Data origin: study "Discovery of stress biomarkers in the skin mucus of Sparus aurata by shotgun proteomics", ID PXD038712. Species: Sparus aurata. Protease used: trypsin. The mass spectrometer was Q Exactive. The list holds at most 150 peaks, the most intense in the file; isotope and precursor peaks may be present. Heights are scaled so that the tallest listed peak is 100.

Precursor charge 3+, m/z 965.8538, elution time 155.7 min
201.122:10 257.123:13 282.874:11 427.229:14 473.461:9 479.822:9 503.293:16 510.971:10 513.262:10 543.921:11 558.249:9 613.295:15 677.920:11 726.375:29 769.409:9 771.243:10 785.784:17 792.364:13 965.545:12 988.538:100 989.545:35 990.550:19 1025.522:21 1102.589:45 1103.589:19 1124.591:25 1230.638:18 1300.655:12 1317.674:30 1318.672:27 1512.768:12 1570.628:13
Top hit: AGQVADAILDAVIEVLSQNPSSTLNTIR
Match probability: 90%
Mods: none
Chemical formula: C124H211N35O44
Theoretical neutral mass: 2894.5349 Da
Mass error: +1.6 ppm
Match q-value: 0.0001
Source protein: Poly [ADP-ribose] polymerase (parp14rs1, A0A671W0L9)
Observed mass: 2894.540 Da
Peak assignments: 201.122 [int. LS], 257.123 [b3+], 427.229 [b5+], 503.293 [y4+], 613.295 [b7+], 726.375 [b8+], 988.538 [y9+], 989.545 [y9+ iso1], 990.550 [y9+ iso2], 1025.522 [b11+], 1102.589 [y10+], 1103.589 [y10+ iso1], 1124.591 [b12+], 1230.638 [y11+], 1300.655 [y12-NH3+], 1317.674 [y12+], 1318.672 [y12+ iso1]